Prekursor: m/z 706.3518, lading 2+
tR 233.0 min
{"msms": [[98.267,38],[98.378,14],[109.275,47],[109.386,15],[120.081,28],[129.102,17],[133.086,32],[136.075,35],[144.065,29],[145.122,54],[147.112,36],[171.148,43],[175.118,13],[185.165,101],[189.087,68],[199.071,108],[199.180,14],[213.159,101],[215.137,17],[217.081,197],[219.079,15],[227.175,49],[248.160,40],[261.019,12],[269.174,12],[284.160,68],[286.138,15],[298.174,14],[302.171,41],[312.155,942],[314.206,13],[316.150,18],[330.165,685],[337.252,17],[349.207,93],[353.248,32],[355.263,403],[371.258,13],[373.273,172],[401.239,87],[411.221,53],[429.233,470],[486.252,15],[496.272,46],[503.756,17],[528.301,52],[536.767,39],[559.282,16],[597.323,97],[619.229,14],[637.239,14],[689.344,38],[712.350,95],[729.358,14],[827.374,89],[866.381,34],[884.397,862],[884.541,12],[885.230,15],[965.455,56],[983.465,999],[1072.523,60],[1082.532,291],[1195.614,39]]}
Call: DTLVVGDDTFTTK
Posterior probability: 0.99
Next best: -
Modifications: none
Molecular formula: C61H98N14O24
Calculated monoisotopic mass: 1410.6878 Da
Precursor error: +0.9 ppm
Explained intensity: 80%
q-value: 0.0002
Fragment matches:
983.465 → y9
312.155 → b3-H2O
884.397 → y8
330.165 → b3
429.233 → b4
1082.532 → y10
217.081 → b2
199.071 → b2-H2O
185.165 → internal LV-CO
213.159 → internal LV
597.323 → y5
712.350 → y6
349.207 → y3
827.374 → y7
401.239 → a4
189.087 → a2
965.455 → y9-H2O
411.221 → b4-H2O
528.301 → b5
496.272 → y4
302.171 → a3
248.160 → y2
1195.614 → y11
147.112 → y1
866.381 → y8-H2O
120.081 → immonium F
129.102 → y1-H2O
215.137 → internal TL
314.206 → internal TLV

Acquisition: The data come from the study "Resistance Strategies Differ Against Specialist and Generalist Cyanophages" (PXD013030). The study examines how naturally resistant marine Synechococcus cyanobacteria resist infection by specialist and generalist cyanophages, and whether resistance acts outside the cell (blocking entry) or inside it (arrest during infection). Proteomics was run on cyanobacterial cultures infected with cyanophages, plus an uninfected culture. The sample: organism: Synechococcus; treatment: uninfected. Protease for the digest: trypsin. Run on Q Exactive, fragmented with HCD.